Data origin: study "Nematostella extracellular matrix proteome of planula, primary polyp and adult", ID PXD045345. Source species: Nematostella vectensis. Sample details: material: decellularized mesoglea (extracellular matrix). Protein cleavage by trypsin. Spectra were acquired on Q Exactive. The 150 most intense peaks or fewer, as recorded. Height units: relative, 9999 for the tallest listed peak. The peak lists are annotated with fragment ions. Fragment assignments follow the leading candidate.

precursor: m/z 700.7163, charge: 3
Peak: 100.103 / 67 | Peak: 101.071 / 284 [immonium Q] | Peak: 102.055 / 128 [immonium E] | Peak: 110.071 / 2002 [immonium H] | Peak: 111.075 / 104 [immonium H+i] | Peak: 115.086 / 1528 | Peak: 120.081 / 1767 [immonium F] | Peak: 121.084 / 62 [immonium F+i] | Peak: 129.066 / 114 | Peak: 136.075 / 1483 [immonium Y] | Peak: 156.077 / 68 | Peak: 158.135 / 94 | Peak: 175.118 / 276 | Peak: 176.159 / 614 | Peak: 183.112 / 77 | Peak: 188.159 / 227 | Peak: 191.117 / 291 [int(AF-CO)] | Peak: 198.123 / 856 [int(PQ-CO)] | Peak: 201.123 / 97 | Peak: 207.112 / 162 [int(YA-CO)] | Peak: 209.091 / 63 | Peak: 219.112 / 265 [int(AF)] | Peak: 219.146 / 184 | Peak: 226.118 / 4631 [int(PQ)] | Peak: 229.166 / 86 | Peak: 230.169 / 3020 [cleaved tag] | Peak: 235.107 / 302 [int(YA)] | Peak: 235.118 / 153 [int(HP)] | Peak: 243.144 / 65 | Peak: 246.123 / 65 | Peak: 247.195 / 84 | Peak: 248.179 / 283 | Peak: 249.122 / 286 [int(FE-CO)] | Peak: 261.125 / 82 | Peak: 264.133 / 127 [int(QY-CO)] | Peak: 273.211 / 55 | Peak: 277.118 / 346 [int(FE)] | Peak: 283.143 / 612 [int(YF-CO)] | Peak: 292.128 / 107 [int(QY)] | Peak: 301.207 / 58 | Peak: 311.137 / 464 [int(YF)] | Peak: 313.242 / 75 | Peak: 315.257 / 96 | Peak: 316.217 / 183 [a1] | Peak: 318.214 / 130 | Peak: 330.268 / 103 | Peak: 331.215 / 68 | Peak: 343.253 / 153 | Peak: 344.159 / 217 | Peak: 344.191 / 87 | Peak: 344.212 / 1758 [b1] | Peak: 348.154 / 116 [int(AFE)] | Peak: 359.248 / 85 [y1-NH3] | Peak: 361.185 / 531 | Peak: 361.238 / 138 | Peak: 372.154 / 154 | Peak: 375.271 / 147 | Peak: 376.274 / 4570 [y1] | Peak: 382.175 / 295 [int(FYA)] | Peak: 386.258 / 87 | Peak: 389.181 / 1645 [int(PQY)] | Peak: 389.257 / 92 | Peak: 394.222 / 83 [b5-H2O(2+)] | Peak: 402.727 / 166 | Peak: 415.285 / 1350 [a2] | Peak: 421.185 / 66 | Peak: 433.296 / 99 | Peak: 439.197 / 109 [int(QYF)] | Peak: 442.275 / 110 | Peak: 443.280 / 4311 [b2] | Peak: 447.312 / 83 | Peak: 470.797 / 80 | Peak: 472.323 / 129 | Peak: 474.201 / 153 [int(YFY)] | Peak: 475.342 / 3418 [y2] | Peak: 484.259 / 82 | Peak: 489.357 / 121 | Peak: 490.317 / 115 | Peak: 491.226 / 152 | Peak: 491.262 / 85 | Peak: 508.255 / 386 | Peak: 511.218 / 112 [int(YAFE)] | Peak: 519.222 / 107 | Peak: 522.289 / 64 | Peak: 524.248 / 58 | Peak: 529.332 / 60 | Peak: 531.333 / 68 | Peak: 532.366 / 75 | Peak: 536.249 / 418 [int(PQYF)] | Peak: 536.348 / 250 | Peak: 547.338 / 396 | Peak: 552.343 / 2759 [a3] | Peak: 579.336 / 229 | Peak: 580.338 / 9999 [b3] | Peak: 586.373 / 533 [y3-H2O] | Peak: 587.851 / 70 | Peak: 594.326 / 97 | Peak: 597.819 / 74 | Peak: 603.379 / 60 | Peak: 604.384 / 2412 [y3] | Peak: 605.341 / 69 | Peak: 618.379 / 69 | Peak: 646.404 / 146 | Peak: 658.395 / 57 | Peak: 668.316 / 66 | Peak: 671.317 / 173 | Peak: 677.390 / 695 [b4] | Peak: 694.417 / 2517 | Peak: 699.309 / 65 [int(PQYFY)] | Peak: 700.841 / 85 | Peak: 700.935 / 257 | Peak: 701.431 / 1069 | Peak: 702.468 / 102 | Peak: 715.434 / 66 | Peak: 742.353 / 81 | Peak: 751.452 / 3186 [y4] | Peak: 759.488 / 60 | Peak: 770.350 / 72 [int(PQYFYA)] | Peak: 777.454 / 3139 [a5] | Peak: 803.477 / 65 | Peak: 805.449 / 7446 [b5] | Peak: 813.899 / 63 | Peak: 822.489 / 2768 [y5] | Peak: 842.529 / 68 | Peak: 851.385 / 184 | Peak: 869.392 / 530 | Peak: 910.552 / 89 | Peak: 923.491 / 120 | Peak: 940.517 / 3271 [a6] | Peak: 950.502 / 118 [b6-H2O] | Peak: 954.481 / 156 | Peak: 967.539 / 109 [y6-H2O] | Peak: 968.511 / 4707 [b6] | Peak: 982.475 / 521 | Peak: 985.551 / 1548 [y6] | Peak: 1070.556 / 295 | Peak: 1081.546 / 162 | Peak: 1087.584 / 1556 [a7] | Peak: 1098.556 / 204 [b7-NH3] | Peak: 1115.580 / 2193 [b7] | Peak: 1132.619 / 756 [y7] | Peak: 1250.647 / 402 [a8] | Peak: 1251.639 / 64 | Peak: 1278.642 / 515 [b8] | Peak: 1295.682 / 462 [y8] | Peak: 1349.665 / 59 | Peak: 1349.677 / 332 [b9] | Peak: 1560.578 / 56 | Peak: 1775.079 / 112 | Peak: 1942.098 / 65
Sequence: [TMT6plex]-NVHPQYFYAFEVK[TMT6plex] (prob. 0.99)
Modified residues: a TMT 6/10/11-plex tag on the N-terminus and a TMT 6/10/11-plex tag on K13
Elemental formula: C96[13C]8H148N20[15N]2O24
Theoretical neutral mass: 2099.1246 Da
Precursor mass error: +1.2 ppm
Backbone bonds with an ion: 12 of 12
Protein: Metalloendopeptidase (NEMVEDRAFT_v1g79123, A7RET1)
Protein's organism: Nematostella vectensis
Residues the ladder does not order: none